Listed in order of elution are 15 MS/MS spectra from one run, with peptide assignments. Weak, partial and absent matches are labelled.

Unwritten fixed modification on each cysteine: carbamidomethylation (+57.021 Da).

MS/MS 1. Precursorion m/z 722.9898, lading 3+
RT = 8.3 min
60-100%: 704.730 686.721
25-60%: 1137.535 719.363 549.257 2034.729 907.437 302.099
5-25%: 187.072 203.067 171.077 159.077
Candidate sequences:
  ADDSNVDNKATESTAVDSEAK (probable, 90%)
Mods: none
Calculated monoisotopic mass: 2165.9560 Da
From protein: RNA-binding protein, putative (PF3D7_1330800, Q8IE18)
Position in protein: 23-43
Species: Plasmodium falciparum
Order taken from the database: A1-D2, S4-A10, T11-E12, S13-T14, A15-V16, D17-K21
Fragment matches: a2 (159.077) | b2 (187.072) | DS internal (203.067) | b3 (302.099) | y5 (549.257) | y7 (719.363) | y9 (907.437) | y11 (1137.535)

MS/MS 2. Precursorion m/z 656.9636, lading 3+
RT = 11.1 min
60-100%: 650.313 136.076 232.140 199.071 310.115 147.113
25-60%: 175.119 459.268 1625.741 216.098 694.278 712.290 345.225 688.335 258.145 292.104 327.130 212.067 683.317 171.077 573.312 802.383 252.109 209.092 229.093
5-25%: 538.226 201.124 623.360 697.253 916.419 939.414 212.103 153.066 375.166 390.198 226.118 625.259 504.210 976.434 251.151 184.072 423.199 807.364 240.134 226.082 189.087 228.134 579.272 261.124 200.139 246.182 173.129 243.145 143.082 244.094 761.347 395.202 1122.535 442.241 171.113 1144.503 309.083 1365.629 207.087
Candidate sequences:
  NTQPYNETNKEPYNEK (favoured, 80%)
  none of these (outside chance, 20%)
Fragment matches: immonium Y (136.076) | y1 (147.113) | b2-17 (199.071) | b2 (216.098) | y2-18 (258.145) | b3-17 (327.130) | PYN internal (375.166) | y3 (390.198) | b4-18 (423.199) | PYNE internal (504.210) | y5 (650.313) | y11(2+) (683.317) | y6-18 (761.347) | y9 (1122.535) | y11 (1365.629) | y13 (1625.741)

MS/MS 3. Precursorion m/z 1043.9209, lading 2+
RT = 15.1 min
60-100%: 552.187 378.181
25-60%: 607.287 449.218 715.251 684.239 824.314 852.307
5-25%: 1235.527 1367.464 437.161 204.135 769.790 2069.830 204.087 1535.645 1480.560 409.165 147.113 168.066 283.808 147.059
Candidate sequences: no peptide assigned

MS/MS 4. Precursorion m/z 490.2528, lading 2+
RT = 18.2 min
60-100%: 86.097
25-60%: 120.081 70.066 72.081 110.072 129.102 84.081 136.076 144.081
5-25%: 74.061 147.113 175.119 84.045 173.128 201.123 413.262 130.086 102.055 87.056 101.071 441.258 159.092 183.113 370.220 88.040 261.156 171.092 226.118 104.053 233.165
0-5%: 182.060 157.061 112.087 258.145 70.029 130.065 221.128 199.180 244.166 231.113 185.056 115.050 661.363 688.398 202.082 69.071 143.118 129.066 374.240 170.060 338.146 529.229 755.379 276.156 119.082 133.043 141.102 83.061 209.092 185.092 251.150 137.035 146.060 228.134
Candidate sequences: none found

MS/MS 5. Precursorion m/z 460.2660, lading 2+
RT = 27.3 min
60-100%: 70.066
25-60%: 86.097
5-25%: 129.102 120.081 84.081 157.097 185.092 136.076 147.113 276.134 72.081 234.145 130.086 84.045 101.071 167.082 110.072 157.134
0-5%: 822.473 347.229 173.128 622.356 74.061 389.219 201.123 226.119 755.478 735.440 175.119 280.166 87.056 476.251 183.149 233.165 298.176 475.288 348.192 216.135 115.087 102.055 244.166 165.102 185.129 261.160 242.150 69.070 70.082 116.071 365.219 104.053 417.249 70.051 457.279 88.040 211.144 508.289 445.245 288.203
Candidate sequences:
  PSLFQLSK (probable, 90%)
Mods: none
Calculated monoisotopic mass: 918.5175 Da
Order taken from the database: none
Fragment matches: immonium P (70.066) | immonium Q-17 (84.045) | immonium K-17 (84.081) | immonium L/I (86.097) | immonium Q (101.071) | immonium F (120.081) | y1-18 (129.102) | y1-17 (130.086) | y1 (147.113) | a2 (157.097) | b2-18 (167.082) | SL-28 internal (173.128) | b2 (185.092) | SL internal (201.123) | y2-18 (216.135) | LF-28 internal (233.165) | y2 (234.145) | QL internal (242.150) | LF internal (261.160) | FQ internal (276.134) | b3-18 (280.166) | b3 (298.176) | y3 (347.229) | SLF internal (348.192) | LFQ internal (389.219) | a4 (417.249) | b4 (445.245) | y4-18 (457.279) | y4 (475.288) | SLFQ internal (476.251) | y5 (622.356) | y6 (735.440) | y7 (822.473)

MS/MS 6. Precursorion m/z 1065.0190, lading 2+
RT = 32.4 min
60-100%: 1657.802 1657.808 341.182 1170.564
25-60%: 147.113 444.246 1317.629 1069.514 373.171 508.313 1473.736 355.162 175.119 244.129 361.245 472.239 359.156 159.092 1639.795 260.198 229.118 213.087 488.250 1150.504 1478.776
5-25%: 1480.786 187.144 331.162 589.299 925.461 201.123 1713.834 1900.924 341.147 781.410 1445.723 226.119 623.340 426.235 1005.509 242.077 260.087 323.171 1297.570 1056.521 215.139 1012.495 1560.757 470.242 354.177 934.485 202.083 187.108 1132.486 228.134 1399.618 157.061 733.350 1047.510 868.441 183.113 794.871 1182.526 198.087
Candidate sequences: not identified

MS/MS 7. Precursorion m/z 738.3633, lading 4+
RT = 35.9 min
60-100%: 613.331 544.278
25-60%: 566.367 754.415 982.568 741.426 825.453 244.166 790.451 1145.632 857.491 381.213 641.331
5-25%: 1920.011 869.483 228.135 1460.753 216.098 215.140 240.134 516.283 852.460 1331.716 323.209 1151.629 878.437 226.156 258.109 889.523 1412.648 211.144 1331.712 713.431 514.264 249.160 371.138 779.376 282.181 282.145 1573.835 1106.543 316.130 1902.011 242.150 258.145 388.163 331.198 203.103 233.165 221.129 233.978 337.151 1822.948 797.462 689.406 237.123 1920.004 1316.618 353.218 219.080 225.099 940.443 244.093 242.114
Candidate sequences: no reliable match

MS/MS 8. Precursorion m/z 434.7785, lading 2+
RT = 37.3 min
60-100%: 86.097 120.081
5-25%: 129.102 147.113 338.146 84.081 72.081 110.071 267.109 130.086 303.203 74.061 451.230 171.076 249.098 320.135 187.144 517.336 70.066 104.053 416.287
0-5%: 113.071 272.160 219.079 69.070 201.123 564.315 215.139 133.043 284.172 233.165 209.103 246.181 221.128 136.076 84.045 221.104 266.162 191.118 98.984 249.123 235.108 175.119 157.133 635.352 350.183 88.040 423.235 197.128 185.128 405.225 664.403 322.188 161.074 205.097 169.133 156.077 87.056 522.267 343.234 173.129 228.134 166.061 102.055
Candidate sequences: no peptide assigned

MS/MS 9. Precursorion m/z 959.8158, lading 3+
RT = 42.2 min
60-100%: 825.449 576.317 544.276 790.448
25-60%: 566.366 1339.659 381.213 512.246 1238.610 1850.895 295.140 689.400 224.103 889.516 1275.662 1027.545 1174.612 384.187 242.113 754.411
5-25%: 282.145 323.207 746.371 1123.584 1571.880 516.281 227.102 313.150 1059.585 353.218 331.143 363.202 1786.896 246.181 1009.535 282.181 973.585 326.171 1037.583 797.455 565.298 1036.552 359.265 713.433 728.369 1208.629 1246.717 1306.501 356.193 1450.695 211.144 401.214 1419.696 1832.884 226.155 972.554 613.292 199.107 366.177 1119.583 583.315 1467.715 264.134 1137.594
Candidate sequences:
  TTPPSVYPLAPGSAAQTNSM[+15.9949]VTLGCLVK as its M+1 isotope (probable, 90%)
Mods: oxidation on M20
Calculated monoisotopic mass: 2875.4460 Da
Order taken from the database: T1-Y7, P8-A10, P11-N18, G24-C25, V27-K28
Fragment matches: PGS-18 internal (224.103) | PGS internal (242.113) | y2 (246.181) | b3-18 (282.145) | PLA internal (282.181) | APGS internal (313.150) | LGC internal (331.143) | y3 (359.265) | PPSV internal (381.213) | PGSAA internal (384.187) | PGSAAQ internal (512.246) | PPSVY internal (544.276) | b6-18 (565.298) | y5 (576.317) | y6 (689.400) | b7 (746.371) | y7 (790.448) | y8 (889.516) | y9-64 (972.554) | b10-18 (1009.535) | b10 (1027.545) | y9 (1036.552) | y10-64 (1059.585) | y10 (1123.584) | y18-17 (1832.884)

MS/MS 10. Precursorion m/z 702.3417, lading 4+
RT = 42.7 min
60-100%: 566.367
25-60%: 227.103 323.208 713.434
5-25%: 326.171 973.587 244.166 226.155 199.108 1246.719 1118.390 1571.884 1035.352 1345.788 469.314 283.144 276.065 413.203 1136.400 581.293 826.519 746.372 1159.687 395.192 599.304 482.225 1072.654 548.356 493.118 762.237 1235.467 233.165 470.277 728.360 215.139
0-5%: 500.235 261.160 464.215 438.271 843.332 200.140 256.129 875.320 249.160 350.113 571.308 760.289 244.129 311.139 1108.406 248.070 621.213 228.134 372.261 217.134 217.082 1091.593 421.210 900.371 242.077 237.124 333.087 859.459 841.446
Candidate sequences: no peptide assigned

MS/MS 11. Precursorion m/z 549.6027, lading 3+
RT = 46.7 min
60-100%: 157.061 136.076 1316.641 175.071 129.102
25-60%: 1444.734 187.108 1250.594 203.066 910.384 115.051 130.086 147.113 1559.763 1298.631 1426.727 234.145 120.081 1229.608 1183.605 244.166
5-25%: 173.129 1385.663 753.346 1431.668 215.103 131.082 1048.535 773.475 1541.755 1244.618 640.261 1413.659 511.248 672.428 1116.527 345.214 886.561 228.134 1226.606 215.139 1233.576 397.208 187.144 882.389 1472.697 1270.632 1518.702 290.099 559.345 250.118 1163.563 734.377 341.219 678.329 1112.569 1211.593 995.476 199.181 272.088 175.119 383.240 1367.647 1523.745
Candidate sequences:
  [+42.0106]-GIKDNINADLSDDSK (outside chance, 35%)
  none of these (favoured, 65%)
Fragment matches: y1-18 (129.102) | y1-17 (130.086) | y1 (147.113) | y2 (234.145) | b3 (341.219) | b11 (1183.605) | a12 (1270.632) | b12 (1298.631) | a13 (1385.663) | b13 (1413.659)

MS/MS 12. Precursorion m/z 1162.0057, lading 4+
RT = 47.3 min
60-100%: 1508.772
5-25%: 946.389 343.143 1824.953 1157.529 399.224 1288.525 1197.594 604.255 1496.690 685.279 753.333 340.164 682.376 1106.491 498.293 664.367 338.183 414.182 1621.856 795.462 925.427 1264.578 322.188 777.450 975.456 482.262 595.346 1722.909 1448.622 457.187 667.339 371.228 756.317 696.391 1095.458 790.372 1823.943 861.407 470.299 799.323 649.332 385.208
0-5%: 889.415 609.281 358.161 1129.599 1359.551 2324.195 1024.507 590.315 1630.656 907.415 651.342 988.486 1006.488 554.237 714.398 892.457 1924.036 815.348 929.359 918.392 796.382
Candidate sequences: no reliable match
Seems to contain ions of: LGEVVTTIPTIGFNVETVEFR/2 at m/z 1161.12, with y2 (322.188) | b4 (399.224) | b5 (498.293) | y5 (651.342) | y10 (1197.594) | y13 (1508.772) | y14 (1621.856) | y15 (1722.909) | y16 (1823.943)

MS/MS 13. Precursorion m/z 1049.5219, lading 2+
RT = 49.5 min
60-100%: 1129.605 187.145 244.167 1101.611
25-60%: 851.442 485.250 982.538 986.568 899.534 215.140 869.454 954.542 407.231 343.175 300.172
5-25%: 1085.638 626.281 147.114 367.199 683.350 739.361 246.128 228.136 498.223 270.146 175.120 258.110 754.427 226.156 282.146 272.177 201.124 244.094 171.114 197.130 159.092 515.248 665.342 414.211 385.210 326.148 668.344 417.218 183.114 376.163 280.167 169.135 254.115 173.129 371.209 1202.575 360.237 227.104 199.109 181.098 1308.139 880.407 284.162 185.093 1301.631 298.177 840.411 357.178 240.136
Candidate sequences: no reliable match

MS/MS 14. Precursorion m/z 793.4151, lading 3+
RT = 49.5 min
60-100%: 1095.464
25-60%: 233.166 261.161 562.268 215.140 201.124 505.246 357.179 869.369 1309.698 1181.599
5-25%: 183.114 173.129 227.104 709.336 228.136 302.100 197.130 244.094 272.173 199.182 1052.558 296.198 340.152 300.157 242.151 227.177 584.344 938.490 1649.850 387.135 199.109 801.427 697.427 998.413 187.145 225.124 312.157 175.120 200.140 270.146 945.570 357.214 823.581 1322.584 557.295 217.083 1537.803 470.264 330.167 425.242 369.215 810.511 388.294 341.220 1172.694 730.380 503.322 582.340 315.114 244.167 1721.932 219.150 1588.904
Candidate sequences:
  ELDEGLALDIKENLNEFFLR (probable, 90%)
Mods: none
Calculated monoisotopic mass: 2377.2165 Da
From protein: Kelch protein K10 (PF3D7_1022600, Q8IJH9)
Position in protein: 803-822
Species: Plasmodium falciparum
Order taken from the database: E1-L6, A7-L8, D9-I10, N13-E16, F17-L19
Fragment matches: y1 (175.120) | a2 (215.140) | b2-18 (225.124) | a3 (330.167) | b3-18 (340.152) | y4 (582.340) | y8 (1052.558) | y9 (1181.599) | y10 (1309.698) | y12 (1537.803) | b15-18 (1649.850) | y14 (1721.932)
Probable second peptide in the scan: LFVTEGTLEYLLLDKINIPECFGPCTK/4 at m/z 793.41, with b2 (261.161) | y4 (505.246) | y5 (562.268) | y6 (709.336) | y7 (869.369) | y8 (998.413) | y9 (1095.464)

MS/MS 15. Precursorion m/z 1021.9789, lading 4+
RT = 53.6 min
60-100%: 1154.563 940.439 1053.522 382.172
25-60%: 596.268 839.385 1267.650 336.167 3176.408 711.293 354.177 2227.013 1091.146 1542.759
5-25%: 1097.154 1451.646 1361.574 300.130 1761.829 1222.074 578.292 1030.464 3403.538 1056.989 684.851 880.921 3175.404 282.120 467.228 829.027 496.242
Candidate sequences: no peptide assigned

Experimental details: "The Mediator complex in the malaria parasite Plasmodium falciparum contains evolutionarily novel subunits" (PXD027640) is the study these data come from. The sample was sourced from Plasmodium falciparum 3D7. The sample: strain: 3D7; genotype: PfMed31 HA-tagged; treatment: bait: PfMed31-HA. Enzyme: trypsin. The experiment used Q Exactive as its mass spectrometer.